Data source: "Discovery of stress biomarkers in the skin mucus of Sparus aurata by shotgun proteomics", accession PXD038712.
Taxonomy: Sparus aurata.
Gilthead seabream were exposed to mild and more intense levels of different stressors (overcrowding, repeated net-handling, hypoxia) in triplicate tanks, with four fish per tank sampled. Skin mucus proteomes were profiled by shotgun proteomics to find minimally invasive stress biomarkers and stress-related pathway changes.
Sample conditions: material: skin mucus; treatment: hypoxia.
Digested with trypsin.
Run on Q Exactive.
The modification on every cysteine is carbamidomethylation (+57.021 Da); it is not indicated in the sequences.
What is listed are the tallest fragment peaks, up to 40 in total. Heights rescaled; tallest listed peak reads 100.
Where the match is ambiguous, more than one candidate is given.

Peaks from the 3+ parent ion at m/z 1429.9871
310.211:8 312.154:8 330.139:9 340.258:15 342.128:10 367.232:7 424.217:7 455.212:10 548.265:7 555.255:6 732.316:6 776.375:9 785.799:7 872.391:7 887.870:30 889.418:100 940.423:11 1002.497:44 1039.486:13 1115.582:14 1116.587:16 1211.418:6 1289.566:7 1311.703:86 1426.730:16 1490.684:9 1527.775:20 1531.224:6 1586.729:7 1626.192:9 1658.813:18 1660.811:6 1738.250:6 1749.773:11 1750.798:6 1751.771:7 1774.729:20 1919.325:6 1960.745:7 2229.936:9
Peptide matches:
  NSQSEMDYSDAPDEFKDPLMDTLMTDPVILPSGNIMDR, probability 0.60
Precursor neutral mass: 4286.939 Da
Interpreted peaks: 889.418: y8, 1002.497: y9, 1115.582: y10, 1311.703: y12, 1426.730: y13, 1527.775: y14, 1658.813: y15, 330.139: b3, 872.391: y8-NH3, 1211.418: b11-NH3, 310.211: internal PVI, 312.154: internal DPV, 342.128: internal PDE, 732.316: internal PDEFKD, 1116.587: y10 13C